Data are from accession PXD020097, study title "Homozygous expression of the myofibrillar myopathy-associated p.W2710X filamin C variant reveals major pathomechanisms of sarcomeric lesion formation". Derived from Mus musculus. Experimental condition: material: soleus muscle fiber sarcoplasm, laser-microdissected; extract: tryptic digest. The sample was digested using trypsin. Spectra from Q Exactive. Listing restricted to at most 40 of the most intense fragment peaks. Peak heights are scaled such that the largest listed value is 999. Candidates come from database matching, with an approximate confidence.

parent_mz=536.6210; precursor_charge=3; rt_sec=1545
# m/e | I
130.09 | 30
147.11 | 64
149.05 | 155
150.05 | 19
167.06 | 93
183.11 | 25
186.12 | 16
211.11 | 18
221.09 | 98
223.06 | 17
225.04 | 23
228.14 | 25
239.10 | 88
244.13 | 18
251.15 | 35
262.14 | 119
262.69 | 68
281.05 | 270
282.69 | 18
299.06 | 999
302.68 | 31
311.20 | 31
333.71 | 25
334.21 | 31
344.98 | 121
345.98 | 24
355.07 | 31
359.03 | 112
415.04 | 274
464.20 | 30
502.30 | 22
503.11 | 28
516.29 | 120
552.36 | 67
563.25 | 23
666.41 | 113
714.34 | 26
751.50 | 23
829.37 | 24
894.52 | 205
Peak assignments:
147.11	y1
262.14	y2
464.20	y4
714.34	y6
829.37	y7
552.36	b4
666.41	b5
333.71	b5++
894.52	b7
516.29	b8++
130.09	y1-NH3
244.13	y2-H2O
Proposed sequence: (cam)-RKPLNIDHLSDDK
Confidence in the match: 60%
Could also be: RK(cam)PLNIDHLSDDK - 5%
The doubt is over which residue is modified.